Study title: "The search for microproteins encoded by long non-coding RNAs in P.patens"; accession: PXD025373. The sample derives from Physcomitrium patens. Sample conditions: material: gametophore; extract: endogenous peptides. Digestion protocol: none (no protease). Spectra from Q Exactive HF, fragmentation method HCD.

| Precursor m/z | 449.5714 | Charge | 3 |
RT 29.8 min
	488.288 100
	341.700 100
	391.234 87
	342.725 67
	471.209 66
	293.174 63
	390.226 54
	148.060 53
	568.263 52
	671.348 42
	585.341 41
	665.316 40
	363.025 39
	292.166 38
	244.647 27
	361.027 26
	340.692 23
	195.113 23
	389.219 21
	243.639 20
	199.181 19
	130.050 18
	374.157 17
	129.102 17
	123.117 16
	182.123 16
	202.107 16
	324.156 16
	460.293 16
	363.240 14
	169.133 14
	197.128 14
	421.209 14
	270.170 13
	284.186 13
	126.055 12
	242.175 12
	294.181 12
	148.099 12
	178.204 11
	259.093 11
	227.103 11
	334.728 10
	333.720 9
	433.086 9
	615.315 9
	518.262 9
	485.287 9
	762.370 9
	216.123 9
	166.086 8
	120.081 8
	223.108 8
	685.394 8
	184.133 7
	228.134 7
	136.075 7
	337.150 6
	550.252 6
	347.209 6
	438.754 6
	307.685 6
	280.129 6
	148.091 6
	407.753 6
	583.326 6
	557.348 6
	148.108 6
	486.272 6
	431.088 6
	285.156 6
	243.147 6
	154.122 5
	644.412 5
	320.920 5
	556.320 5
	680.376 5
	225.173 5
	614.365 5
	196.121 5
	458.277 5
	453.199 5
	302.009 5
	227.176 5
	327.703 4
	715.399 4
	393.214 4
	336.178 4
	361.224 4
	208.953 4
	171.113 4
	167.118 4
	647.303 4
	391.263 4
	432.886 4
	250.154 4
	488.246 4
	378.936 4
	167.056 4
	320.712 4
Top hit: VPPPPPPPPPPEE 95%
Elemental formula: C65H95N13O18
Calculated mass: 1345.6918 Da
Precursor error: +0.4 ppm
Share of listed intensity explained: 43%
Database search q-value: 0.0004
From protein: HMA domain-containing protein (LOC112282741, A0A2K1KK92)
Observed mass: 1345.692 Da
Order not fixed by the main ion series: V1-P2, P11-E12
Fragment ions:
* 148.060 = y1
* 374.157 = y3
* 471.209 = y4
* 568.263 = y5
* 665.316 = y6
* 762.370 = y7
* 197.128 = b2
* 294.181 = b3
* 391.234 = b4
* 488.288 = b5
* 585.341 = b6
* 130.050 = y1-H2O
* 259.093 = y2-H2O
* 453.199 = y4-H2O
* 550.252 = y5-H2O
* 647.303 = y6-H2O
* 169.133 = a2
* 363.240 = a4
* 460.293 = a5
* 557.348 = a6
* 292.166 = int. PPP
* 324.156 = int. PPE
* 389.219 = int. PPPP
* 421.209 = int. PPPE
* 486.272 = int. PPPPP
* 518.262 = int. PPPPE
* 583.326 = int. PPPPPP
* 615.315 = int. PPPPPE